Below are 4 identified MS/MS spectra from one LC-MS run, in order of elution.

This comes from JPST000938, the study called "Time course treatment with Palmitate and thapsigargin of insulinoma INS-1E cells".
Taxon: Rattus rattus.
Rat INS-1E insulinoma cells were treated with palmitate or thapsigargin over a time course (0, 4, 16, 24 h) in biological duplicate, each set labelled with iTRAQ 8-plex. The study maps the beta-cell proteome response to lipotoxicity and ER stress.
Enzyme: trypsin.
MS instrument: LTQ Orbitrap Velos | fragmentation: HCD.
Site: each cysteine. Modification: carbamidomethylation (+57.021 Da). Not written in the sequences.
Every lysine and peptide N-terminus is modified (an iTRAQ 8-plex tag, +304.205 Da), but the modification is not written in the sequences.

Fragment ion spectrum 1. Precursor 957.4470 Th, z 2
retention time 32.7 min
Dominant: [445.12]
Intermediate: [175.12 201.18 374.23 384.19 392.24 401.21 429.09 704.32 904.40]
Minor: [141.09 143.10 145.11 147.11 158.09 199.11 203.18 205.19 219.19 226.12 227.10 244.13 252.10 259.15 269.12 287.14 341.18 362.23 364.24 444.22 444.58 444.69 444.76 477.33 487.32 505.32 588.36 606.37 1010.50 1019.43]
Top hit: SLTSSDDAESSEPER
Confidence: 99%
Alternatives: n/a
Modified residues: only the fixed ones
Marked peaks: 401.21 [y3], 175.12 [y1], 384.19 [y3-17], 392.24 [b1], 904.40 [y8], 704.32 [y6], 1019.43 [y9], 505.32 [b2], 477.33 [a2], 287.14 [y2-17], 158.09 [y1-17], 1010.50 [b7], 364.24 [a1], 487.32 [b2-18], 588.36 [b3-18], 606.37 [b3]

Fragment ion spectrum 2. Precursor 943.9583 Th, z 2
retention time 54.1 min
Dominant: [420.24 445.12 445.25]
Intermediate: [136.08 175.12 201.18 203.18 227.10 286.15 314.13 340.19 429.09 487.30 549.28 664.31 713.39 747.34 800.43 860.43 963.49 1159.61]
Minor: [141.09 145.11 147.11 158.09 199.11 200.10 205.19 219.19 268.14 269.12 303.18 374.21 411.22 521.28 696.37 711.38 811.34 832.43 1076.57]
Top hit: DEDM(ox)LYSPELAQR
Confidence: 99%
Alternatives: n/a
Modified residues: oxidation on M4
Marked peaks: 420.24 [b1], 664.31 [b3], 175.12 [y1], 227.10 [internal-PE], 487.30 [y4], 713.39 [y6], 747.34 [b4-64], 340.19 [internal-PEL], 549.28 [b2], 800.43 [y7], 136.08 [imm. Y], 1159.61 [y10-64], 860.43 [b5-64], 314.13 [internal-SPE], 286.15 [y2-17], 963.49 [y8], 521.28 [a2], 374.21 [y3], 199.11 [internal-PE-28], 158.09 [y1-17], 811.34 [b4], 411.22 [internal-PELA], 696.37 [y6-17], 303.18 [y2], 200.10 [internal-AQ], 1076.57 [y9]

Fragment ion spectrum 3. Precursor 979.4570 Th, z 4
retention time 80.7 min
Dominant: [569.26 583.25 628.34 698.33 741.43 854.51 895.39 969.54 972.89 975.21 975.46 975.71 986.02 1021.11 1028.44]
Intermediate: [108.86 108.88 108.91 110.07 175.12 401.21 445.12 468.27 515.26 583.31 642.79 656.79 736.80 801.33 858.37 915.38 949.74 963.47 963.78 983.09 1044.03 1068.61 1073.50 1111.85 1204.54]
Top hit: YDDSQDHFCELDDERSPAAQYVDLLLNPER
Confidence: 99%
Alternatives: n/a
Modified residues: only the fixed ones
Marked peaks: 986.02 [y17(2+)], 975.46 [prec-17(4+) 13C], 1021.11 [b23(3+)], 969.54 [y8], 628.34 [y5], 975.71 [prec-17(4+) 13C2], 854.51 [y7], 1028.44 [b6], 895.39 [b20(3+)], 972.89 [b13(2+)], 975.21 [prec-17(4+)], 741.43 [y6], 698.33 [b3], 515.26 [y4], 656.79 [b8(2+)], 949.74 [b21(3+)], 110.07 [imm. H], 401.21 [y3], 1068.61 [y9], 801.33 [b10(2+)], 175.12 [y1], 736.80 [b9(2+)], 915.38 [b12(2+)], 468.27 [b1]

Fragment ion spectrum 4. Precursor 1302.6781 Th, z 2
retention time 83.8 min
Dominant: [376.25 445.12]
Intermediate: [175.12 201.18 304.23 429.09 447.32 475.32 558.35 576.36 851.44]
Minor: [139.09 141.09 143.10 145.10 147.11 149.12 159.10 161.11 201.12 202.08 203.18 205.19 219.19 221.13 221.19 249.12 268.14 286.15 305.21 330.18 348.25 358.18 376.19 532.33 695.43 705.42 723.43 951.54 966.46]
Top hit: AVTFIDLTTLSGDDTFSNVQR
Confidence: 90%
Alternatives: n/a
Modified residues: only the fixed ones
Marked peaks: 376.25 [b1], 475.32 [b2], 175.12 [y1], 558.35 [b3-18], 851.44 [y7], 447.32 [a2], 576.36 [b3], 348.25 [a1], 305.21 [intact tag], 221.13 [internal-TF-28], 951.54 [b6], 286.15 [y2-17], 966.46 [y8], 723.43 [b4], 705.42 [b4-18], 249.12 [internal-TF], 695.43 [a4], 376.19 [internal-FID], 202.08 [internal-SN], 201.12 [internal-VT]